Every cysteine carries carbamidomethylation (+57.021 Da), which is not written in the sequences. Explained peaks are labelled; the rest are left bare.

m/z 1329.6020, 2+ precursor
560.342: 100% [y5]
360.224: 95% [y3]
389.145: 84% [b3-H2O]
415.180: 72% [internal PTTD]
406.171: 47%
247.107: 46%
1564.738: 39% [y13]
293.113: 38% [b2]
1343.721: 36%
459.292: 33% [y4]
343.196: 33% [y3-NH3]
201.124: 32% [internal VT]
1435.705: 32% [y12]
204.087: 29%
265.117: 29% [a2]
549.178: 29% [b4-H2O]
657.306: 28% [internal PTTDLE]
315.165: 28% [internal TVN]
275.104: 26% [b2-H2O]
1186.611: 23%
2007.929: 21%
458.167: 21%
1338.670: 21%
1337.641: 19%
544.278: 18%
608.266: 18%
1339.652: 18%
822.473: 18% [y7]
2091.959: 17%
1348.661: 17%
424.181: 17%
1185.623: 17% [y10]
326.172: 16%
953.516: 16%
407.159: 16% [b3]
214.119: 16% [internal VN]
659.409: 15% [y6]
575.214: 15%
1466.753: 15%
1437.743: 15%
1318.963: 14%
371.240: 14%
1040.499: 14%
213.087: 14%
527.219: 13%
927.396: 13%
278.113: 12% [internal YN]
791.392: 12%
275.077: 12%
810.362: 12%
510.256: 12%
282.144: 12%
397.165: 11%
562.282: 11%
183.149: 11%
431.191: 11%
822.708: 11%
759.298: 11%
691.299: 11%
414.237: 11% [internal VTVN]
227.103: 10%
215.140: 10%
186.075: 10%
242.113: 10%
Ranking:
  EYNCPTTDLESYTFDYVTVNVK	0.99
Elemental formula: C118H172N26O42S
Precursor error: +1.9 ppm
Cleavages seen: 10 of 21
Precursor neutral mass: 2657.189 Da

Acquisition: Sample origin: Schistosoma mansoni. Recorded for this sample: material: male posterior third (back end); time: adult, 45 days after mouse infection; sex: male. Protein digestion was performed with trypsin.